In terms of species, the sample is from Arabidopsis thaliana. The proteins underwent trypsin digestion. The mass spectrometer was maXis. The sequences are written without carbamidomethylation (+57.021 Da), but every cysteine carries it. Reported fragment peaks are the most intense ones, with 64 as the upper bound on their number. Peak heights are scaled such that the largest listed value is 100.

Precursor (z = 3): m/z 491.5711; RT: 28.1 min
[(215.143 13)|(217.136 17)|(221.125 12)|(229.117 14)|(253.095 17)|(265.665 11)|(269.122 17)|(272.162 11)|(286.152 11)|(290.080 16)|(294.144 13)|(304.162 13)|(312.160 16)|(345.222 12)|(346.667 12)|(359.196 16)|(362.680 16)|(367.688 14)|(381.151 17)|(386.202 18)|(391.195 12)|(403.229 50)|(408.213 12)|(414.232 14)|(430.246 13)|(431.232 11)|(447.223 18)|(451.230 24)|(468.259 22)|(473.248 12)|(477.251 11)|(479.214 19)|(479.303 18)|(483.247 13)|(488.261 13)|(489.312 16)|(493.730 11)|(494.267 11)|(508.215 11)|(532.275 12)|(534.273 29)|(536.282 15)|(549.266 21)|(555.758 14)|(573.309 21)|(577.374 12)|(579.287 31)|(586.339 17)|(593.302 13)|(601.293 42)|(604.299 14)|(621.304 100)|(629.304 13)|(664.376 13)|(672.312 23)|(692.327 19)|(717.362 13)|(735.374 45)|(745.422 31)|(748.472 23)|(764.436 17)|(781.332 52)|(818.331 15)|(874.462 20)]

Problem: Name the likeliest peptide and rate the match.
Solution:
  VVHDQLCSMVER (confident, 99%)

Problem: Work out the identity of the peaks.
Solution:
- y2-H2O, 286.152
- y2, 304.162
- internal HDQ, 381.151
- y3-NH3, 386.202
- y3, 403.229
- b4, 451.230
- y4, 534.273
- b5, 579.287
- y5, 621.304
- y6, 781.332